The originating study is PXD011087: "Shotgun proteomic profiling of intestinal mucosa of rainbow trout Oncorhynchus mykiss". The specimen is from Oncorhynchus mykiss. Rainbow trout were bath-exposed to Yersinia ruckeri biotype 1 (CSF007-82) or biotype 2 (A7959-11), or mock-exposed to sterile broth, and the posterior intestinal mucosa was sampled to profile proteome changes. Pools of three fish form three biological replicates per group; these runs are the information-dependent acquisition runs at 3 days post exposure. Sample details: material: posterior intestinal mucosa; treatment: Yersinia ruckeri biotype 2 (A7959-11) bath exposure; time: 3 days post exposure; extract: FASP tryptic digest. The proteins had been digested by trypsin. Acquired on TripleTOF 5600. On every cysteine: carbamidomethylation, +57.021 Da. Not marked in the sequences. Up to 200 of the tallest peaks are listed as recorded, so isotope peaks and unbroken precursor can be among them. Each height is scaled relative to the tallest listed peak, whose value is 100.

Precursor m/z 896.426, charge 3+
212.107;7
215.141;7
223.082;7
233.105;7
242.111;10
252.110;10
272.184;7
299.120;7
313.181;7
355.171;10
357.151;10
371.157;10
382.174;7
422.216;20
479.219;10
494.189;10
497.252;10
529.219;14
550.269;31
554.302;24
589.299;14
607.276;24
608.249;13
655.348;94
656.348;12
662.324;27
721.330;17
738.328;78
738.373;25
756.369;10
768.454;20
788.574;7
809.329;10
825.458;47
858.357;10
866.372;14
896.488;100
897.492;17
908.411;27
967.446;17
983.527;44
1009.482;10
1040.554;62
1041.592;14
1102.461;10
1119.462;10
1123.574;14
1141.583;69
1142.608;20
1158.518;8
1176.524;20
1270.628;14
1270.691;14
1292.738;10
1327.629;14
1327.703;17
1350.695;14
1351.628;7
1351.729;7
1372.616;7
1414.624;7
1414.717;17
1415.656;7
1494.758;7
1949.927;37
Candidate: GHGGLQGMP[+15.9949]GPNGPSGETGSAGITGPAGPR (prob. 0.60); or GHGGLQGM[+15.9949]PGPNGPSGETGSAGITGPAGPR (prob. 0.30)
Observed mass: 2686.256 Da
Matched peaks under the best match:
- 655.348: y7
- 738.328: b8
- 1141.583: y13
- 1040.554: y12
- 825.458: y9
- 983.527: y11
- 1949.927: y22
- 550.269: b6
- 908.411: b10
- 554.302: y6
- 422.216: b5
- 1176.524: b13
- 1414.717: y16
- 1270.628: y14
- 1123.574: y13-H2O
- 656.348: y7 isotope
- 1102.461: b12-NH3
- 252.110: b3
- 371.157: internal PSGE
- 756.369: y17++
- 1158.518: b13-H2O
- 382.174: internal P[+15.9949]GPN